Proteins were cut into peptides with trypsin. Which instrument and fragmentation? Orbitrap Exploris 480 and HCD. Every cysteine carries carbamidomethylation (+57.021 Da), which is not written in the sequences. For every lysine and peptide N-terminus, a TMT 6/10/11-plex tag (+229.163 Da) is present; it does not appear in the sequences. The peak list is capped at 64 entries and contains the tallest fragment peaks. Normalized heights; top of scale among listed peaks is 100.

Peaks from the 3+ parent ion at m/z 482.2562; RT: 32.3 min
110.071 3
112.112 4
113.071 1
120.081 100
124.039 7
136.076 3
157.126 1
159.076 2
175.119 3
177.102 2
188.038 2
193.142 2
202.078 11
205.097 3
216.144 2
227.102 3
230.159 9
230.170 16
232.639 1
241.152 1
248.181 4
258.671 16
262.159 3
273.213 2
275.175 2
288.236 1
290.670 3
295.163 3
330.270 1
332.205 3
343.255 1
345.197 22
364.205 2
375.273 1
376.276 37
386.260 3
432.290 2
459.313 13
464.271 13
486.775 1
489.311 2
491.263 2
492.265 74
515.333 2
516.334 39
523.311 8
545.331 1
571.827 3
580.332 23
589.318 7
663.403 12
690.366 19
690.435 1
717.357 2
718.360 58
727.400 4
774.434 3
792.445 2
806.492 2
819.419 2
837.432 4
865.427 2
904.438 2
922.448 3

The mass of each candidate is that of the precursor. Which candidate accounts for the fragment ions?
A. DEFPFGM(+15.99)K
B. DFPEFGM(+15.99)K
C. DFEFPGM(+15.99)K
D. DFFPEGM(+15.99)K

B: DFPEFGM(+15.99)K. Matching the b and y ions to the spectrum gives 11 for A, 13 for B, 9 for C and 9 for D.

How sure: very strong, 99%
Peaks accounted for:
immonium F	120.081
b(2)	492.265
b(4)	718.360
y(3)-CH4SO	516.334
y(1)	376.276
y(3)	580.332
b(1)	345.197
a(4)	690.366
y(3)-CH4SO++	258.671
cleaved tag	230.170
y(2)-CH4SO	459.313
a(2)	464.271
y(4)-CH4SO	663.403
y(2)-CH4SO++	230.159
y(2)	523.311
b(3)	589.318
y(4)	727.400
a(5)	837.432
b(6)	922.448
internal FG	205.097
y(4)-CH4SO++	332.205
y(3)++	290.670
internal PE	227.102
y(2)++	262.159
b(5)	865.427
y(4)++	364.205
internal FG-CO	177.102
y(5)-CH4SO	792.445
b(6)-H2O	904.438